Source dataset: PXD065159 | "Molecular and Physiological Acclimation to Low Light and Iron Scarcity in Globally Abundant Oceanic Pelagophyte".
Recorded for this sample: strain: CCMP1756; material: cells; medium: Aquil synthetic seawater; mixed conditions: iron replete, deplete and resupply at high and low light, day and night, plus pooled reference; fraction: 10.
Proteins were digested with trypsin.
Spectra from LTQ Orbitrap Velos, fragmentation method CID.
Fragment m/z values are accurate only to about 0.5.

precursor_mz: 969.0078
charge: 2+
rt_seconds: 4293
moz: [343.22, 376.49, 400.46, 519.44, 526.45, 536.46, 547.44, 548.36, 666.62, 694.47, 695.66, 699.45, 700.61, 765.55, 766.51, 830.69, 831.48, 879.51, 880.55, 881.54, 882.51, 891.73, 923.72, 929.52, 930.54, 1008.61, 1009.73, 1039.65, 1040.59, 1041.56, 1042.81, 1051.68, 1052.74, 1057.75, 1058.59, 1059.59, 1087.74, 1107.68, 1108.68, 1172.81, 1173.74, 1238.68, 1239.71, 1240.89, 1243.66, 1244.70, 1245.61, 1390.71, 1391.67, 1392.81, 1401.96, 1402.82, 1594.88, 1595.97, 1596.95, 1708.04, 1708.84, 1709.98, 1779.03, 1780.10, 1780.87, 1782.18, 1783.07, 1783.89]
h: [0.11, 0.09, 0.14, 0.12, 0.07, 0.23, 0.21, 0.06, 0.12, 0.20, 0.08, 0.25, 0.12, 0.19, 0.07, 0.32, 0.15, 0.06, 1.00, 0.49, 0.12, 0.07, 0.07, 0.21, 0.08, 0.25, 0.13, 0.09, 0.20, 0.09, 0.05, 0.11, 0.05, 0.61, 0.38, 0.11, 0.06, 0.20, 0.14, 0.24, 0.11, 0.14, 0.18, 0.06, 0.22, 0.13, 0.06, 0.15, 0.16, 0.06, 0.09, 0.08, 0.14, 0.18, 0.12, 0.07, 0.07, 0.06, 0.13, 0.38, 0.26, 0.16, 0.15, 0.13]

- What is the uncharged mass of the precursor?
  1936.001 Da. Working: subtract the proton mass 1.00728 from the m/z, then multiply by 2.

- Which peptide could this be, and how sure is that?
  (tmt)-LGFFADQVMYC(cam)K(tmt)
Confidence in the match: 0.99
Other candidates: none

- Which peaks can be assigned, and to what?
  b1 343.22 | y1 376.49 | b2 400.46 | a3 519.44 | y2 536.46 | b3 547.44 | b3 isotope 548.36 | b4 694.47 | b4 isotope 695.66 | y3 699.45 | y3 isotope 700.61 | b5 765.55 | b5 isotope 766.51 | y4 830.69 | b6 880.55 | b6 isotope 881.54 | y5 929.52 | y5 isotope 930.54 | b7 1008.61 | b7 isotope 1009.73 | y6-17 1040.59 | y6-17 isotope 1041.56 | y6 1057.75 | y6 isotope 1058.59 | b8 1107.68 | b8 isotope 1108.68 | y7 1172.81 | y7 isotope 1173.74 | b9 1238.68 | y8 1243.66 | y8 isotope 1244.70 | y9 1390.71 | y11 1594.88

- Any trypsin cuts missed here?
  None present.